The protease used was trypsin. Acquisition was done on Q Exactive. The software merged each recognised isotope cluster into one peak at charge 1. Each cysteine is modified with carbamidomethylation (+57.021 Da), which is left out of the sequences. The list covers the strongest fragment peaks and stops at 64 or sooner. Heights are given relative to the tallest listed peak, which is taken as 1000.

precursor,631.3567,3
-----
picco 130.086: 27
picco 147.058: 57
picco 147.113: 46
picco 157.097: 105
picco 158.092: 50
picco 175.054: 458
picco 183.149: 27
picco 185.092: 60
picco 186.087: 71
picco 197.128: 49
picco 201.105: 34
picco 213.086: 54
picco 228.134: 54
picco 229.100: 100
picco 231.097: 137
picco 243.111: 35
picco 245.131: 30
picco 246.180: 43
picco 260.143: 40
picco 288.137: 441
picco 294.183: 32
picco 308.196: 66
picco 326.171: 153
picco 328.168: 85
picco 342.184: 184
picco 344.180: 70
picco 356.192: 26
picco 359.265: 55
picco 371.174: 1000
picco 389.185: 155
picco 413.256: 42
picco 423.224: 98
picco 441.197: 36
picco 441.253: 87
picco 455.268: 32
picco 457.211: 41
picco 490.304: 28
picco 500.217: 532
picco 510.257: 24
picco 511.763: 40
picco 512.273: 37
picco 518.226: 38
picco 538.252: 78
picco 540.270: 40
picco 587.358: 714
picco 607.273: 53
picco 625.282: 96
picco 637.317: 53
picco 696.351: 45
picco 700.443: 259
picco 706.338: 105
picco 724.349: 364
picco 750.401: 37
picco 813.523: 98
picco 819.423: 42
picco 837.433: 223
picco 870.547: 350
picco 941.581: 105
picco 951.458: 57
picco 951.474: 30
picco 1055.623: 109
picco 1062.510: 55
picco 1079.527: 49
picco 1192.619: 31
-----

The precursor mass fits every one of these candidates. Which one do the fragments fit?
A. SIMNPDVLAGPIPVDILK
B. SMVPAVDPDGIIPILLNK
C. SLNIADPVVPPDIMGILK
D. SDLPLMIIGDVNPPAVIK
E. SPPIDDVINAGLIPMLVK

The answer is E, SPPIDDVINAGLIPMLVK.

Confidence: 99%
Peak assignments: y(1)-NH3 130.09; y(1) 147.11; a(2) 157.10; b(2) 185.09; y(2) 246.18; y(5)^2 294.18; internal PPI 308.20; internal PID 326.17; internal IPM 342.18; internal INAG 356.19; y(3) 359.27; internal PPID 423.22; internal PIDD 441.20; internal PMLV 441.25; internal LIPM 455.27; y(4) 490.30; b(5) 510.26; internal PPIDD 538.25; y(5) 587.36; b(6)-H2O 607.27; b(6) 625.28; internal PPIDDV 637.32; a(7) 696.35; y(6) 700.44; b(7)-H2O 706.34; b(7) 724.35; y(7) 813.52; b(8)-H2O 819.42; b(8) 837.43; y(8) 870.55; y(9) 941.58; b(9) 951.47; y(10) 1055.62; b(11)-NH3 1062.51; b(11) 1079.53; b(12) 1192.62